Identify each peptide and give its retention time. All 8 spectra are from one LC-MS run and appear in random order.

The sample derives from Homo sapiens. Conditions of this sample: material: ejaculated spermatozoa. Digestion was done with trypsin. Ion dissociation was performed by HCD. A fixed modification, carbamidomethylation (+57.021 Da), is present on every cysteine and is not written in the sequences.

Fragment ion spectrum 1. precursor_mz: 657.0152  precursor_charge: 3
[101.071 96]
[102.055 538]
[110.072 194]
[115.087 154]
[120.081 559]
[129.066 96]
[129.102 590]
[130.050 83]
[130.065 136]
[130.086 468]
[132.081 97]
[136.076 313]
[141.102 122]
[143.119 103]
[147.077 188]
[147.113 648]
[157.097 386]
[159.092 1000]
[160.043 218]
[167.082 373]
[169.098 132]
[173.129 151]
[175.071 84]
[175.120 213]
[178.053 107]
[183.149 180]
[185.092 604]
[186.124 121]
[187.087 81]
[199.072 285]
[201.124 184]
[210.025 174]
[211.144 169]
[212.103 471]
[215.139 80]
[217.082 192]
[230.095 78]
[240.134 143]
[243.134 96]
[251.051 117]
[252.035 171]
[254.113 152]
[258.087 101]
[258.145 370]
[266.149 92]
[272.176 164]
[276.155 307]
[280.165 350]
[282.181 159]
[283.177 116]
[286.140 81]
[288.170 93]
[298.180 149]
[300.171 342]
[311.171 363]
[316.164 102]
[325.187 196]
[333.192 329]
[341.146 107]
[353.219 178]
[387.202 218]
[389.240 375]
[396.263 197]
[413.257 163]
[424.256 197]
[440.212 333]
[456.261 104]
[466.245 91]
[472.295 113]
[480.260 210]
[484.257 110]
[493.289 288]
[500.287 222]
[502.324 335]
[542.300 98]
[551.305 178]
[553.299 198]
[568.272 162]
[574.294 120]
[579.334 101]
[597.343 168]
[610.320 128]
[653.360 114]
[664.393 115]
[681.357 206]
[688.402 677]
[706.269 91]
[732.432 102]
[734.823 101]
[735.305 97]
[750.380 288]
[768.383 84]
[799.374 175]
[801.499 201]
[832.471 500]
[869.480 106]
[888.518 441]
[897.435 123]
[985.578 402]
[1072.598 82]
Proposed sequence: LPNVEGASESPSIWLLEK
Certainty: very high
Annotated peaks: imm E (102.055) | y1-H2O+ (129.102) | y1-NH3+ (130.086) | y1+ (147.113) | imm W (159.092) | a2+ (183.149) | b2+ (211.144) | y2-H2O+ (258.145) | y2+ (276.155) | internal VEG (286.140) | internal PNV (311.171) | b3+ (325.187) | internal SIW (387.202) | y3+ (389.240) | a4+ (396.263) | internal IWL (413.257) | b4+ (424.256) | internal PNVE (440.212) | internal PSIW (484.257) | y8++ (493.289) | internal SIWL (500.287) | y4+ (502.324) | internal WLLE (542.300) | b5+ (553.299) | internal PNVEGA (568.272) | internal PSIWL (597.343) | b6+ (610.320) | a7+ (653.360) | b7+ (681.357) | y5+ (688.402) | b8-H2O+ (750.380) | b8+ (768.383) | y7+ (888.518) | b9+ (897.435) | y8+ (985.578) | y9+ (1072.598)
RT (min): 51.2

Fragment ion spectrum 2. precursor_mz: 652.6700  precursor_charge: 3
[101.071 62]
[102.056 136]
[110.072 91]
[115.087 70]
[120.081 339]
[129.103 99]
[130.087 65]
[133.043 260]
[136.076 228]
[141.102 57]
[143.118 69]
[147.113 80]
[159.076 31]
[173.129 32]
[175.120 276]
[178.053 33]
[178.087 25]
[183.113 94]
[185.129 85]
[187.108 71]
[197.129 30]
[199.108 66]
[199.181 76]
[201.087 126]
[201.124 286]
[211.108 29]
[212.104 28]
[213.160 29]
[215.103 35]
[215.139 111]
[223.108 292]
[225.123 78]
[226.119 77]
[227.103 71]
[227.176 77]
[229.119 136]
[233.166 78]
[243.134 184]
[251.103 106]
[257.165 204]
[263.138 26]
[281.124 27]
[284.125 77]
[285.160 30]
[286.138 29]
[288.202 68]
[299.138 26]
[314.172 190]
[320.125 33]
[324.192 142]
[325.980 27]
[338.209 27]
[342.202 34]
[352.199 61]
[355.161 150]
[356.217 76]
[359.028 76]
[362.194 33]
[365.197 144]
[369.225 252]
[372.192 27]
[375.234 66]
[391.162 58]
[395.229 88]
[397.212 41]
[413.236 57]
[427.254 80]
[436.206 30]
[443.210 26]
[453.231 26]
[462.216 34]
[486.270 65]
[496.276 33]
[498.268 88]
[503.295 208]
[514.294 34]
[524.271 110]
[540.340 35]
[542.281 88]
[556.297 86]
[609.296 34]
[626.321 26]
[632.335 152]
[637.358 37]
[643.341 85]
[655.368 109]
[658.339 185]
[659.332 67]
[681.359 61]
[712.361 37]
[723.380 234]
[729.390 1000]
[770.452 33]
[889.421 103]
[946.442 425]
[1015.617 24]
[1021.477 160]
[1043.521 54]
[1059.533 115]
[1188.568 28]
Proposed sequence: EVLAELLELGCPEQSLR
Certainty: high
Annotated peaks: imm Q (101.071) | a1+ (102.056) | imm C(cam) (133.043) | y1+ (175.120) | a2+ (201.124) | b2-H2O+ (211.108) | b2+ (229.119) | y2+ (288.202) | internal LAE (314.172) | b3-H2O+ (324.192) | internal ELL-H2O (338.209) | b3+ (342.202) | internal PEQ (355.161) | internal ELL (356.217) | y6++ (365.197) | y3+ (375.234) | b4-H2O+ (395.229) | b4+ (413.236) | internal LAEL (427.254) | y7-H2O++ (436.206) | y4-NH3+ (486.270) | y4+ (503.295) | b5-H2O+ (524.271) | b5+ (542.281) | y5+ (632.335) | b6-H2O+ (637.358) | b6+ (655.368) | y6-NH3+ (712.361) | y6+ (729.390) | y7+ (889.421) | y8+ (946.442) | y9+ (1059.533) | y10+ (1188.568)
RT (min): 59.1

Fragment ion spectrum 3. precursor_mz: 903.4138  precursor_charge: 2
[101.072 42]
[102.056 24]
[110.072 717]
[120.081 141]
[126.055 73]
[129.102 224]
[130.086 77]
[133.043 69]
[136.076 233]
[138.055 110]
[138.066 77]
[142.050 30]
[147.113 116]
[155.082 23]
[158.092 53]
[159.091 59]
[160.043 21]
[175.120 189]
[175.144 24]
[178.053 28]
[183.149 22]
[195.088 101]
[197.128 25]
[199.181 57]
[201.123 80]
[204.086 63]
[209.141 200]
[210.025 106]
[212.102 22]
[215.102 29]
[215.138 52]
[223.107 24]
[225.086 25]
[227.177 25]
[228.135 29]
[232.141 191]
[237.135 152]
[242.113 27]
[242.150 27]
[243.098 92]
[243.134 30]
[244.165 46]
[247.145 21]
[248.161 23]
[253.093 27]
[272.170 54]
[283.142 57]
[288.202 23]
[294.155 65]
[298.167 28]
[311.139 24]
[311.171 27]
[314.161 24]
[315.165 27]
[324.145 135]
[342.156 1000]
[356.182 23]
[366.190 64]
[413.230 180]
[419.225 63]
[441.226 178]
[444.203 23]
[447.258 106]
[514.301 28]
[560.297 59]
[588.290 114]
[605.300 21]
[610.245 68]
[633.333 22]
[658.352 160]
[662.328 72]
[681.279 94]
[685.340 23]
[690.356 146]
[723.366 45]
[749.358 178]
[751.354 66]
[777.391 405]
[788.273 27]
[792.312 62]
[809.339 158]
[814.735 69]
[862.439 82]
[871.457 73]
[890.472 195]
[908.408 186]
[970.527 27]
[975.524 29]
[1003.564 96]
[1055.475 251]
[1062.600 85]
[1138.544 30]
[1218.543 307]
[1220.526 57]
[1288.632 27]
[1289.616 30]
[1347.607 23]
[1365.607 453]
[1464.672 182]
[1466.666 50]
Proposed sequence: FGHVFYFVQASCMGR
Certainty: very high
Annotated peaks: imm Q (101.072) | imm H (110.072) | imm F (120.081) | imm C(cam) (133.043) | imm Y (136.076) | y1-NH3+ (158.092) | y1+ (175.120) | internal GH (195.088) | internal HV-CO (209.141) | internal VQ (228.135) | y2+ (232.141) | internal HV (237.135) | internal VF (247.145) | internal FY-CO (283.142) | internal GHV (294.155) | internal FY (311.139) | a3+ (314.161) | b3-H2O+ (324.145) | b3+ (342.156) | a4+ (413.230) | b4+ (441.226) | a5+ (560.297) | b5+ (588.290) | y5+ (610.245) | y6+ (681.279) | a6+ (723.366) | b6+ (751.354) | y7-NH3+ (792.312) | y7+ (809.339) | y8+ (908.408) | y9+ (1055.475) | y10+ (1218.543) | y11-H2O+ (1347.607) | y11+ (1365.607) | y12+ (1464.672)
RT (min): 41.6

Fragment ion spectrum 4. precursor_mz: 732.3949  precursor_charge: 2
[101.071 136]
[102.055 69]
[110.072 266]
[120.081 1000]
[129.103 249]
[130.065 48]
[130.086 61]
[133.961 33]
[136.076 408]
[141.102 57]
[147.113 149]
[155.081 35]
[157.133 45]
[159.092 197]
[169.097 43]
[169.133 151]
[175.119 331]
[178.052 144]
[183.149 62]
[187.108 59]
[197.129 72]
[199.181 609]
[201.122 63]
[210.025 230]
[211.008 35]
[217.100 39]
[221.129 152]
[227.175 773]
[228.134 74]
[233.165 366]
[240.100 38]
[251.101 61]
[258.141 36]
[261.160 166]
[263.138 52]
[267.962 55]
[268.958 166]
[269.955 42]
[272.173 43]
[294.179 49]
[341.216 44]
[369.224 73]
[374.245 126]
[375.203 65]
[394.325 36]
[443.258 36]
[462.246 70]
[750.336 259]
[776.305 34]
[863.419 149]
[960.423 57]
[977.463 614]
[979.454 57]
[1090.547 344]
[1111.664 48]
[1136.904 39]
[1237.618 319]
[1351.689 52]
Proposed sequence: ILFINLCQWTR
Certainty: very high
Annotated peaks: imm Q (101.071) | imm F (120.081) | imm W (159.092) | y1+ (175.119) | a2+ (199.181) | b2+ (227.175) | internal IN (228.134) | internal LF-CO (233.165) | internal LF (261.160) | internal INL (341.216) | b3+ (374.245) | internal FIN (375.203) | y3+ (462.246) | y5+ (750.336) | y6+ (863.419) | y7+ (977.463) | y8+ (1090.547) | y9+ (1237.618)
RT (min): 56.7

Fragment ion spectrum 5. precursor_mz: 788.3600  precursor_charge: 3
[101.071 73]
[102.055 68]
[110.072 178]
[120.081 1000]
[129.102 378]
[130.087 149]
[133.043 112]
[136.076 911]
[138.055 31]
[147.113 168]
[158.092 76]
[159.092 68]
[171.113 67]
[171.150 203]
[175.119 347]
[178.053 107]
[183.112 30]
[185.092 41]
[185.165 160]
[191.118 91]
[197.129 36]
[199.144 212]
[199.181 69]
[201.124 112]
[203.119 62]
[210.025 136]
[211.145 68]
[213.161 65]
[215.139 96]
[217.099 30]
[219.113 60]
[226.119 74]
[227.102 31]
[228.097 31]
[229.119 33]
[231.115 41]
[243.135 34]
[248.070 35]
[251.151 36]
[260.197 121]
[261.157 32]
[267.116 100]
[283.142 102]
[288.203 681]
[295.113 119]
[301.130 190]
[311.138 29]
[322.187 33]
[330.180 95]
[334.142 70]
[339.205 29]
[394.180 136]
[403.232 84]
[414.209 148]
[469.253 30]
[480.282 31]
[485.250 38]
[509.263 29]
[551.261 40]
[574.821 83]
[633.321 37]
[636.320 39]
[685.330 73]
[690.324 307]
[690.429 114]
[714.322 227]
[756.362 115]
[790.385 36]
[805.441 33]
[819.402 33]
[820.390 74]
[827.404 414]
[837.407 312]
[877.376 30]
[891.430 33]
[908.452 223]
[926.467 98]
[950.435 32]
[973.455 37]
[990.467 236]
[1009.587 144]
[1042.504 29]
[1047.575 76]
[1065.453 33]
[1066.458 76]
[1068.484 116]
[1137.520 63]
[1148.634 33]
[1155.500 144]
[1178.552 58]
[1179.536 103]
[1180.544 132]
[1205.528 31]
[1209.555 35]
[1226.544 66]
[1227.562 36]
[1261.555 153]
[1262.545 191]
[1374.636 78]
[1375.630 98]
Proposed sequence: YHLANDIYFASCAFGTEDIR
Certainty: high
Annotated peaks: imm E (102.055) | imm H (110.072) | imm F (120.081) | imm C(cam) (133.043) | imm Y (136.076) | y1-NH3+ (158.092) | y1+ (175.119) | internal FA-CO (191.118) | internal DI-CO (201.124) | internal FA (219.113) | internal DI (229.119) | internal SC (248.070) | internal HL (251.151) | internal YF-CO (283.142) | y2+ (288.203) | b2+ (301.130) | internal YF (311.138) | internal HLA (322.187) | y3+ (403.232) | b3+ (414.209) | b4+ (485.250) | y5+ (633.321) | b6+ (714.322) | y7-H2O+ (819.402) | y7-NH3+ (820.390) | b7+ (827.404) | y7+ (837.407) | y8-NH3+ (891.430) | y8+ (908.452) | b8-NH3+ (973.455) | b8+ (990.467) | y9+ (1068.484) | b9+ (1137.520) | y10+ (1155.500) | y11+ (1226.544)
RT (min): 48.2

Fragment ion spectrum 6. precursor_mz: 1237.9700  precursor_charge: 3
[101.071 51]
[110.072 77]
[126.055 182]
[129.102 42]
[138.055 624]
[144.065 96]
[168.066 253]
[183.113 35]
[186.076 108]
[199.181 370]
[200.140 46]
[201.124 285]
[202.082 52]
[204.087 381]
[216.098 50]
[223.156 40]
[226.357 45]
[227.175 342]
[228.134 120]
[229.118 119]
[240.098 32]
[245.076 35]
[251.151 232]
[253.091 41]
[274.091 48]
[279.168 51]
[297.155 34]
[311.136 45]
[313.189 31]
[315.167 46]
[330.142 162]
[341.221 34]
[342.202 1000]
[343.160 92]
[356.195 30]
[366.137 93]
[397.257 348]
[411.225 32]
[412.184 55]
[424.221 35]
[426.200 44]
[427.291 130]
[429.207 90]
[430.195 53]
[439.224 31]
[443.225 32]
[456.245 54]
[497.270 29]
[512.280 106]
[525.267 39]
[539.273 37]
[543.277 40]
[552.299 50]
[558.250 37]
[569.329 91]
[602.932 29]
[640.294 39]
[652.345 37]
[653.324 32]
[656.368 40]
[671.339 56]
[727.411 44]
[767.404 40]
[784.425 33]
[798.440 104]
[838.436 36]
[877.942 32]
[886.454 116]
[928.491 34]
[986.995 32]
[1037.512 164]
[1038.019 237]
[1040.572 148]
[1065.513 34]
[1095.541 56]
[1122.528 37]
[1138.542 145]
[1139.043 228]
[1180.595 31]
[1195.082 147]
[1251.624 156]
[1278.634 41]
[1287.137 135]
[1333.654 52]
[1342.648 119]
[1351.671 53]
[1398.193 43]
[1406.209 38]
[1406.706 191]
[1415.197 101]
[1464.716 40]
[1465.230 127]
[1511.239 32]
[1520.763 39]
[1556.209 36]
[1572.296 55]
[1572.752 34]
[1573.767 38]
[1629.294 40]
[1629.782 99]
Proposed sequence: ILDINSQVQQALLSDTSNPAYREDIEASKDHLK
Certainty: very high
Annotated peaks: imm Q (101.071) | imm H (110.072) | y1-H2O+ (129.102) | internal LS-H2O (183.113) | a2+ (199.181) | internal IN-CO (200.140) | internal LS (201.124) | internal NS (202.082) | internal SQ (216.098) | internal HL-CO (223.156) | b2+ (227.175) | internal IN (228.134) | internal LD (229.118) | internal ED (245.076) | internal HL (251.151) | internal DH (253.091) | internal INS-H2O (297.155) | internal INS (315.167) | internal NSQ (330.142) | b3+ (342.202) | internal DIN (343.160) | internal QVQ (356.195) | y3+ (397.257) | internal NSQV (429.207) | internal DINS (430.195) | internal INSQ (443.225) | internal LDIN (456.245) | y4+ (512.280) | b5-NH3+ (552.299) | b5+ (569.329) | b6+ (656.368) | y6+ (727.411) | b7-NH3+ (767.404) | b7+ (784.425) | y7+ (798.440) | y15-NH3++ (877.942) | y15++ (886.454) | y17++ (986.995) | y18++ (1037.512) | y18++ 13C (1038.019) | y9+ (1040.572) | y20++ (1138.542) | y20++ 13C (1139.043) | y21++ (1195.082) | y22++ (1251.624) | y23-NH3++ (1278.634) | y23++ (1287.137) | y24-NH3++ (1342.648) | y25-H2O++ (1406.209) | y25-NH3++ (1406.706) | y25++ (1415.197) | y26++ (1464.716) | y26++ 13C (1465.230) | y28++ (1572.296) | y29++ (1629.294) | y29++ 13C (1629.782)
RT (min): 45.9

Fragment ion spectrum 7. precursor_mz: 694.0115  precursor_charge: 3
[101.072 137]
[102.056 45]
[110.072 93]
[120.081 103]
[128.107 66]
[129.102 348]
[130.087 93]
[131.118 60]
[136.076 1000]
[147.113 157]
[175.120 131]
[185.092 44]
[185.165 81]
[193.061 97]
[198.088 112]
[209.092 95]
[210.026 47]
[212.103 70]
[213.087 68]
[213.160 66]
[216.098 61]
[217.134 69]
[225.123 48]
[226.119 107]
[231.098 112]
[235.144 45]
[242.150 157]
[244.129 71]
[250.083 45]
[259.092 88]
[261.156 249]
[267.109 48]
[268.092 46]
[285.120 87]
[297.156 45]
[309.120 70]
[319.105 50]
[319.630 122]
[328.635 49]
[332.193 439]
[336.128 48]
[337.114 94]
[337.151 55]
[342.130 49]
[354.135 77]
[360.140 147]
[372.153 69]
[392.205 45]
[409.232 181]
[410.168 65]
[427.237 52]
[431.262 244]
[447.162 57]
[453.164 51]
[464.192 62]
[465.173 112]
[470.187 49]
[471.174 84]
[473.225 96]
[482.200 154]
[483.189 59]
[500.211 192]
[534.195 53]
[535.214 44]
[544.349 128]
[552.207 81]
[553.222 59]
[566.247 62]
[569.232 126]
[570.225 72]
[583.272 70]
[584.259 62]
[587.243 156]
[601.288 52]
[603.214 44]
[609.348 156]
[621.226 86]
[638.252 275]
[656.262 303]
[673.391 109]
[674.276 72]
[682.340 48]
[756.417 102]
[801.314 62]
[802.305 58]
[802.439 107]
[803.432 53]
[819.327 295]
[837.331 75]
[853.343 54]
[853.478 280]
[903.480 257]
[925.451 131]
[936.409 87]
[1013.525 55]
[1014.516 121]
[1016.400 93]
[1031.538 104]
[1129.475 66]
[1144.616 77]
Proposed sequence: [Acetyl]-QGGSQSSYVLQTEELVANK
Certainty: very high
Annotated peaks: imm Q (101.072) | imm E (102.056) | y1-H2O+ (129.102) | y1-NH3+ (130.087) | imm Y (136.076) | y1+ (147.113) | internal VL-CO (185.165) | internal SQ-H2O (198.088) | internal TE-H2O (213.087) | internal VL (213.160) | internal SQ (216.098) | internal TE (231.098) | internal LQ (242.150) | y2-NH3+ (244.129) | internal EE (259.092) | y2+ (261.156) | b3-H2O+ (267.109) | b3-NH3+ (268.092) | b3+ (285.120) | y3+ (332.193) | internal TEE-H2O (342.130) | internal TEE (360.140) | b4+ (372.153) | y4+ (431.262) | internal TEEL (473.225) | b5-H2O+ (482.200) | b5-NH3+ (483.189) | b5+ (500.211) | y5+ (544.349) | b6-H2O+ (569.232) | b6+ (587.243) | b7-H2O+ (656.262) | y6+ (673.391) | b7+ (674.276) | y7+ (802.439) | b8-H2O+ (819.327) | b8+ (837.331) | y8+ (903.480) | b9+ (936.409) | y9-H2O+ (1013.525) | y9-NH3+ (1014.516) | y9+ (1031.538) | y10+ (1144.616)
RT (min): 44.1

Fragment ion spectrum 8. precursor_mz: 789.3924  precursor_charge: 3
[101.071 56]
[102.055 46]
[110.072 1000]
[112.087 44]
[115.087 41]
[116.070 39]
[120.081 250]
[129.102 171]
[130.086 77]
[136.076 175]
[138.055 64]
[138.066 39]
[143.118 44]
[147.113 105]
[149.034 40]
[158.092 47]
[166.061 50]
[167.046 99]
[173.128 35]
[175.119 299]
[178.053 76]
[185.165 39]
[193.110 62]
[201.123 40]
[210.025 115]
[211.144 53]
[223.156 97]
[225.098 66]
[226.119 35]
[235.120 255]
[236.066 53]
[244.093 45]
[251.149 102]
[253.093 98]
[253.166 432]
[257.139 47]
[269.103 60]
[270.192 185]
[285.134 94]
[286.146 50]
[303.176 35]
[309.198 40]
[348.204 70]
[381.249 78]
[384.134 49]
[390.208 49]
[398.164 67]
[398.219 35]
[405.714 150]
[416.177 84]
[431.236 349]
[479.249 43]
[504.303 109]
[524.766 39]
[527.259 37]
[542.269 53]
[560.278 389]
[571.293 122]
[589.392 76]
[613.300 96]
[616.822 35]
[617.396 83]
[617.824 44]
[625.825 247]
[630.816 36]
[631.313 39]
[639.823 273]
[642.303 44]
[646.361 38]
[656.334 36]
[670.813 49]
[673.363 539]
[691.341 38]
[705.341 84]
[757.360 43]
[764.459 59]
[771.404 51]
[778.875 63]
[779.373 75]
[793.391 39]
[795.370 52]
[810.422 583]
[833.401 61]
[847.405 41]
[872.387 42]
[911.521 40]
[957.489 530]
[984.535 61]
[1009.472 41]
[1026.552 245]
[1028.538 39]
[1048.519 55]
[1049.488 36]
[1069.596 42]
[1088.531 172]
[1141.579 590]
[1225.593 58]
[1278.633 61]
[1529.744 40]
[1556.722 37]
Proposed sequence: IRPHIFFDDHMFHIEGAQR
Certainty: very high
Annotated peaks: imm Q (101.071) | imm E (102.055) | imm H (110.072) | imm R-NH3 (112.087) | imm F (120.081) | y1-NH3+ (158.092) | y1+ (175.119) | internal HI-CO (223.156) | internal DH-CO (225.098) | internal PH (235.120) | internal HI (251.149) | internal DH (253.093) | b2-NH3+ (253.166) | internal FH-CO (257.139) | b2+ (270.192) | internal FH (285.134) | y2+ (303.176) | b5++ (309.198) | internal PHI (348.204) | internal DHM (384.134) | internal HIF (398.219) | y7++ (405.714) | internal HMF (416.177) | y4+ (431.236) | y8++ (479.249) | b4+ (504.303) | internal FHIE (527.259) | y5-H2O+ (542.269) | y5+ (560.278) | b9++ (571.293) | y10++ (613.300) | b10-H2O++ (630.816) | b10-NH3++ (631.313) | b10++ (639.823) | y6-NH3+ (656.334) | y11++ (670.813) | y6+ (673.363) | b11++ (705.341) | b6+ (764.459) | b12++ (778.875) | b12++ 13C (779.373) | y7-NH3+ (793.391) | y7+ (810.422) | b13++ (847.405) | b7+ (911.521) | y8+ (957.489) | b8+ (1026.552) | y9+ (1088.531) | b9+ (1141.579) | y10+ (1225.593) | b10+ (1278.633)
RT (min): 37.9